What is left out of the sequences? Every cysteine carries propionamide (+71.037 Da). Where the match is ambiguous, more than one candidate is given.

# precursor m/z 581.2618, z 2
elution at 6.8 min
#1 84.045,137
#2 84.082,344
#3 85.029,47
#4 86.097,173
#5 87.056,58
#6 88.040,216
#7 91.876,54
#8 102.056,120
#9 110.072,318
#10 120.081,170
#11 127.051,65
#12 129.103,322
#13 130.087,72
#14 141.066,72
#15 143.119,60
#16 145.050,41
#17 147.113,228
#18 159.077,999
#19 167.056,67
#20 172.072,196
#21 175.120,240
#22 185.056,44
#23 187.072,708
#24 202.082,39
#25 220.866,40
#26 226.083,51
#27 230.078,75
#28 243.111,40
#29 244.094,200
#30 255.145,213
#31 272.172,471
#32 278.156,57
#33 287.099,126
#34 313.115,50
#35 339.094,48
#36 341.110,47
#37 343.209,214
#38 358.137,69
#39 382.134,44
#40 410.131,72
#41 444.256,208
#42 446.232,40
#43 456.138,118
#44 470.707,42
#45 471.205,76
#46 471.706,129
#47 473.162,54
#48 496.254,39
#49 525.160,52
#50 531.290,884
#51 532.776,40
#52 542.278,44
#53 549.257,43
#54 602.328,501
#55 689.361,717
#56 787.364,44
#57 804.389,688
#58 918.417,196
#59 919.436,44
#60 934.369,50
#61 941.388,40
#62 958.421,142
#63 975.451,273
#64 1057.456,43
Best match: DAGNDSASTAPR (secure, 99%)
PTMs: none | Monoisotopic mass: 1160.5058 Da | Intensity explained: 68% | Bond coverage: 10 of 11 | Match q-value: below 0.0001 | Taxon: Homo sapiens | Neutral mass: 1160.509 Da | Residues the ladder does not order: D1-A2
Peak assignments: 87.06 = N immonium, 88.04 = a1, 159.08 = a2, 172.07 = int GN, 175.12 = y1, 187.07 = b2, 202.08 = int ND-CO, 226.08 = b3-H2O, 230.08 = int ND, 243.11 = int AGN, 244.09 = b3, 255.15 = y2-NH3, 272.17 = y2, 287.10 = int GND, 341.11 = b4-NH3, 343.21 = y3, 358.14 = b4, 444.26 = y4, 456.14 = b5-NH3, 473.16 = b5, 531.29 = y5, 602.33 = y6, 689.36 = y7, 787.36 = y8-NH3, 804.39 = y8, 958.42 = y10-NH3, 975.45 = y10

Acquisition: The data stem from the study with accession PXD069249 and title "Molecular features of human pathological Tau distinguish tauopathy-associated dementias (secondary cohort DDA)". Sampled organism(s): Homo sapiens. Conditions of this sample: material: brain tissue, Brodmann area 39; extract: sarkosyl-insoluble fraction; clinical group: Pick's disease. The protein sample was treated with trypsin for digestion. Measured on Q Exactive HF (HCD).